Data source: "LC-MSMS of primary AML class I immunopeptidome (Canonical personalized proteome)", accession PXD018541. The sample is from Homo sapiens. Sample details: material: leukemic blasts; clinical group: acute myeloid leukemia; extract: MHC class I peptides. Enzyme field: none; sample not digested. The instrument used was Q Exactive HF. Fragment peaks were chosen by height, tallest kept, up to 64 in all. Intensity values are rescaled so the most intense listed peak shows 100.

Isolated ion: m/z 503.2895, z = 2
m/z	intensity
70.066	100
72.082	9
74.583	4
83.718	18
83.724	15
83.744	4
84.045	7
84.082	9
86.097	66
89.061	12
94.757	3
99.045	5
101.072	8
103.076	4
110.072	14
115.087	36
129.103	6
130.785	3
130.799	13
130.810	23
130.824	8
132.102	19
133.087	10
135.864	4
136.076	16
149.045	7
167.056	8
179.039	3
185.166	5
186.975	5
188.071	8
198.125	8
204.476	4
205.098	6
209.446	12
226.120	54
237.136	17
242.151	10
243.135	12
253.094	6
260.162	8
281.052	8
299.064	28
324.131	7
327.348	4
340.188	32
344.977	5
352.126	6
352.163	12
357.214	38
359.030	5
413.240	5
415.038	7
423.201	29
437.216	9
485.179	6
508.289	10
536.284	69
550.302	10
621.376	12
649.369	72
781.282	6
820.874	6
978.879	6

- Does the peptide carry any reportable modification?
  No, there is none to report.

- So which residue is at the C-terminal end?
  It is leucine or isoleucine (L/I).

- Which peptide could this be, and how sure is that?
  VHDAILPQL
Certainty: 99%

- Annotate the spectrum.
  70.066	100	immonium P
72.082	9	immonium V
74.583	4	?
83.718	18	?
83.724	15	?
83.744	4	?
84.045	7	immonium Q-NH3
84.082	9	?
86.097	66	immonium L/I
89.061	12	?
94.757	3	?
99.045	5	?
101.072	8	immonium Q
103.076	4	?
110.072	14	immonium H
115.087	36	?
129.103	6	?
130.785	3	?
130.799	13	?
130.810	23	?
130.824	8	?
132.102	19	y1
133.087	10	?
135.864	4	?
136.076	16	?
149.045	7	?
167.056	8	?
179.039	3	?
185.166	5	?
186.975	5	?
188.071	8	?
198.125	8	int. PQ-CO
204.476	4	?
205.098	6	?
209.446	12	?
226.120	54	int. PQ
237.136	17	b2
242.151	10	y2-H2O
243.135	12	y2-NH3
253.094	6	int. HD
260.162	8	y2
281.052	8	?
299.064	28	?
324.131	7	int. HDA
327.348	4	?
340.188	32	y3-NH3
344.977	5	?
352.126	6	?
352.163	12	b3
357.214	38	y3
359.030	5	?
413.240	5	int. DAIL
415.038	7	?
423.201	29	b4
437.216	9	int. HDAI
485.179	6	?
508.289	10	a5
536.284	69	b5
550.302	10	?
621.376	12	a6
649.369	72	b6
781.282	6	?
820.874	6	?
978.879	6	?